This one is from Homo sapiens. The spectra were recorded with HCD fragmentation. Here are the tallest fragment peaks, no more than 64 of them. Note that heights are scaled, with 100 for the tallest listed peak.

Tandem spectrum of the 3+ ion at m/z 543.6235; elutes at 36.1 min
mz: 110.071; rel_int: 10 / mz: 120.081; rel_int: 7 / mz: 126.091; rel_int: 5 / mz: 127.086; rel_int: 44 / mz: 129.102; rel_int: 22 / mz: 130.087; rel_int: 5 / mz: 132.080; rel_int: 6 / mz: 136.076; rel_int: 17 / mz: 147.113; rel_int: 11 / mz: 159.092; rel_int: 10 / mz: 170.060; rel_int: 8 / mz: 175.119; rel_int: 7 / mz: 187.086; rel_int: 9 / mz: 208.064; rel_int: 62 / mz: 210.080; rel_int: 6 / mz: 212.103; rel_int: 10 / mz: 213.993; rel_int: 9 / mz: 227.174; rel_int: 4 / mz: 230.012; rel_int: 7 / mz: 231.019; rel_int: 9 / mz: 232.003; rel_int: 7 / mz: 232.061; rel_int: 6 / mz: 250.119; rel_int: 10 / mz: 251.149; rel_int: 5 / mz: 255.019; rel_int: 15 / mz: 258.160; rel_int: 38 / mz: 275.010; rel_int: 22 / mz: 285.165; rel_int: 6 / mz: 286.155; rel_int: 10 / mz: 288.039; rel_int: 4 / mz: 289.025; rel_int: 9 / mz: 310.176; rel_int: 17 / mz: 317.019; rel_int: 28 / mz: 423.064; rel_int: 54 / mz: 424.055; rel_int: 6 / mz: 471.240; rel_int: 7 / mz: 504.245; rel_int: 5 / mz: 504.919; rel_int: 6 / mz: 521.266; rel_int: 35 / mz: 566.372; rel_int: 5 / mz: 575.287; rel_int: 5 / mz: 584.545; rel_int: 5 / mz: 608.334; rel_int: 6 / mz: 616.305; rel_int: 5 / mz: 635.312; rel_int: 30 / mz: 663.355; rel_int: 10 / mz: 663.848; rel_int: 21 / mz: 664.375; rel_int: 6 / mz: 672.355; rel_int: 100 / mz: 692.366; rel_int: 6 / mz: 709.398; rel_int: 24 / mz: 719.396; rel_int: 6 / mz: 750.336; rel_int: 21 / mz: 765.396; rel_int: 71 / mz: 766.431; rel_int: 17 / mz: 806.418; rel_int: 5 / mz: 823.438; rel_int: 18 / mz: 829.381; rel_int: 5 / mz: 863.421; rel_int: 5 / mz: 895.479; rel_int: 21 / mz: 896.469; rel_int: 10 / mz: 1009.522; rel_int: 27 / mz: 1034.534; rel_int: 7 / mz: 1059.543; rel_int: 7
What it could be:
1. VWQRPVIDNPNYK - firm
Modified residues: none
Formula: C75H113N21O20
Calculated monoisotopic mass: 1627.8471 Da
Intensity explained: 47%
Protein match: Calnexin (CANX, P27824)
Protein positions: 368-380
Organism: Homo sapiens
Neutral mass: 1627.849 Da
Order not shown by the fragments: P5-V6, P10-N11
Fragment matches: 147.113 y1 | 310.176 y2 | 521.266 y4 | 635.312 y5 | 750.336 y6 | 863.421 y7 | 1059.543 y9 | 608.334 y10^2+ | 672.355 y11^2+ | 765.396 y12^2+ | 286.155 b2 | 766.431 b6 | 129.102 y1-H2O | 130.087 y1-NH3 | 504.245 y4-NH3 | 663.355 y11-H2O^2+ | 663.848 y11-NH3^2+ | 258.160 a2 | 212.103 internal NP | 285.165 internal QR | 136.076 Imm-Y | 159.092 Imm-W